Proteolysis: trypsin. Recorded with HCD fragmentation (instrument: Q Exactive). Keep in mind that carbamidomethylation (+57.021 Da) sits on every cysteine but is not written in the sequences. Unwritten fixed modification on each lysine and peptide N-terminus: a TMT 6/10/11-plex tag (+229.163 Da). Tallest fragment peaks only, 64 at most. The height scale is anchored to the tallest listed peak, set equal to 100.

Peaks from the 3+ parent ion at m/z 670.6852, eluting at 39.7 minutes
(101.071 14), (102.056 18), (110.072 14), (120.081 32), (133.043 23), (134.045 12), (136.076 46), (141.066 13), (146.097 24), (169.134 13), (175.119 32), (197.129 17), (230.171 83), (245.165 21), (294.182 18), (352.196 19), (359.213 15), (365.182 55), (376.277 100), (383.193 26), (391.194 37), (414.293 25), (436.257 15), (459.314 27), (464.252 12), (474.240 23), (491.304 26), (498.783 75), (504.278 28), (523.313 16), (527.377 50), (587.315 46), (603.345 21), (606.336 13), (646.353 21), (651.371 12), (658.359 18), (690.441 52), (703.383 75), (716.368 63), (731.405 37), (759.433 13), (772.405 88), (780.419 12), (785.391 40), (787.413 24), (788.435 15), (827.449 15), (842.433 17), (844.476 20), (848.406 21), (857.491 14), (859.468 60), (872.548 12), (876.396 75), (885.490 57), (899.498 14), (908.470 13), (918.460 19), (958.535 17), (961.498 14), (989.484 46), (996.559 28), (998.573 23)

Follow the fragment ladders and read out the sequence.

Precursor neutral mass is 2009.034 Da (m/z 670.6852, charge state 3+).

y ions read from the C-terminal end; the starting point is water plus a proton (19.018):
y1 376.277: +357.259 = K(+229.16)
y2 523.313: +147.036 = M(+15.99)
y3 651.371: +128.058 = Q
y4 780.419: +129.048 = E
y5 908.470: +128.051 = Q
The last y ion falls 1101.57 short of MH+, which corresponds to a gap (residues unknown)

Here is the b series, read from the N-terminus and starting from a proton (1.007):
b1 359.213: +358.206 = E with the terminal +229.16
b2 474.240: +115.027 = D
b4 716.368: +242.128 = perhaps E + L/I (order unknown)
b5 876.396: +160.028 = C(+57.02)
b6 989.484: +113.088 = L/I

Across the two ladders, b 989.484 to the complement of y 908.470: 113.09 = L/I

These steps get as far as ED(242.128 Da)CLLQEQM(+15.99)K, leaving the gaps open. Leu and Ile weigh the same, so both are written L.

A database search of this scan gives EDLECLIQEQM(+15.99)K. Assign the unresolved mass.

242.128: LE, 242.127 by calculation
Total: 2009.022 Da calculated, 2009.034 Da from the precursor.

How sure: 0.99
Matched peaks: immonium Q = 101.071; immonium E = 102.056; immonium C(cam) = 133.043; cleaved tag = 230.171; b1 = 359.213; y1 = 376.277; y2-CH4SO = 459.314; b2 = 474.240; y2 = 523.313; y3 = 651.371; b4 = 716.368; y4 = 780.419; y5-CH4SO = 844.476; a5 = 848.406; b5 = 876.396; y5 = 908.470; b6 = 989.484